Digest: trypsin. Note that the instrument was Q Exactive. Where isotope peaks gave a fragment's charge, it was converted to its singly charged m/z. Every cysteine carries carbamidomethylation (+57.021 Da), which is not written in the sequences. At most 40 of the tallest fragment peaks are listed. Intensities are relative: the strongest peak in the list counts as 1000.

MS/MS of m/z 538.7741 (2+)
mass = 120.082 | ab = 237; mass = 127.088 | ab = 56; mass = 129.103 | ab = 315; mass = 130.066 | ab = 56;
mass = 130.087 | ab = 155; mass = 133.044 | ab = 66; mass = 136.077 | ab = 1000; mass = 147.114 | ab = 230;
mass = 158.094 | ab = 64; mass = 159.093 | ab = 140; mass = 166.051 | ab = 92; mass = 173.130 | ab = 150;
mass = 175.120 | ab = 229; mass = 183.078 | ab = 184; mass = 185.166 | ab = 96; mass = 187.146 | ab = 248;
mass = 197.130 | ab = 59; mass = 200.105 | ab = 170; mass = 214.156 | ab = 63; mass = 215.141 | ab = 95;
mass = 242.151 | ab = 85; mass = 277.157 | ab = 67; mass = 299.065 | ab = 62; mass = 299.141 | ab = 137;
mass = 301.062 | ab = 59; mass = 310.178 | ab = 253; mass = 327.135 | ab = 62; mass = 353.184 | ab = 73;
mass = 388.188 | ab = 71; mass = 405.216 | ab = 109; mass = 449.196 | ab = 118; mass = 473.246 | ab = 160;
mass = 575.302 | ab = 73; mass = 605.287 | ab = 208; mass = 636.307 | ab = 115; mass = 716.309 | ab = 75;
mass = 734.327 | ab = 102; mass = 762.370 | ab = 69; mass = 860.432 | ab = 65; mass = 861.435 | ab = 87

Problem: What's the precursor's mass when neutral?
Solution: 1075.534 Da. Working: subtract the proton mass 1.00728 from the m/z, then multiply by 2.

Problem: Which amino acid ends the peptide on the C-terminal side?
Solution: Lysine, K.

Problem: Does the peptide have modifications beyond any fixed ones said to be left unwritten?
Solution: No, none.

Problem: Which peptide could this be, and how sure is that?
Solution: AQQLYYYK
Chance of being right: 99%

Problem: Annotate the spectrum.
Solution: y1 +K (147.114), y2 +Y (310.178), y3 +Y (473.246), y4 +Y (636.307), b2 +AQ (200.105), y1-H2O (129.103), y1-NH3 (130.087), y6-NH3 (860.432), b2-NH3 (183.078), internal QL-CO (214.156), internal QL (242.151), internal LY (277.157), internal YY-CO (299.141), internal YY (327.135), internal QLY (405.216), immonium Y (136.077)

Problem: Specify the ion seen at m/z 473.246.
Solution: At m/z 473.246 the ion is y3, which denotes the last 3 residues (YYK), charge 1+.

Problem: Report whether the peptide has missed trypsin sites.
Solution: There are none.

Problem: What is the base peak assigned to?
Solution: m/z 136.077 is labelled immonium Y, which refers to the immonium ion of tyrosine.